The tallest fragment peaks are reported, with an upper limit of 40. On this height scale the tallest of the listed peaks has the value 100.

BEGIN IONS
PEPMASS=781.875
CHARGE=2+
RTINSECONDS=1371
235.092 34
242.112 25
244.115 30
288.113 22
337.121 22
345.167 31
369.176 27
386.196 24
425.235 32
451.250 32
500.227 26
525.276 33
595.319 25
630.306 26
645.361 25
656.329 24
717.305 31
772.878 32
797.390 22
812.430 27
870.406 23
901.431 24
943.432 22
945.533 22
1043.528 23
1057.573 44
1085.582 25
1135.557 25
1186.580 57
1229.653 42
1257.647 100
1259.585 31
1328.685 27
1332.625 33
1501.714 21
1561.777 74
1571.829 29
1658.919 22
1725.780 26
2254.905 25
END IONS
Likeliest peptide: ALNEDLRSWTAADT (0.90)
Modified residues: none
Elemental formula: C66H103N19O25
Matched intensity: 30%
Bond coverage: 7 of 13
Residues the ladder does not order: A1-E4, D5-L6, S8-W9, D13-T14
Annotation: 1257.65 b11, 1186.58 b10, 235.09 y2, 772.88 parent-18^2, 812.43 b7, 1328.69 b12, 1135.56 y10, 1085.58 b9, 656.33 b6, 288.11 y3-18

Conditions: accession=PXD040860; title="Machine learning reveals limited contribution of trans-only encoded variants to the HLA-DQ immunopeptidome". Material from Homo sapiens was analysed. Sample conditions: run type: fraction series; strain: IHW09031; material: HLA-homozygous B lymphoblastoid cells; medium: RPMI with 15% fetal bovine serum and sodium pyruvate; extract: HLA-DQ-bound peptides (SPVL3 antibody affinity eluate); fraction: RP-HPLC fraction 21. The analysis was done without digesting the sample with a protease. Note that the instrument was TripleTOF 5600.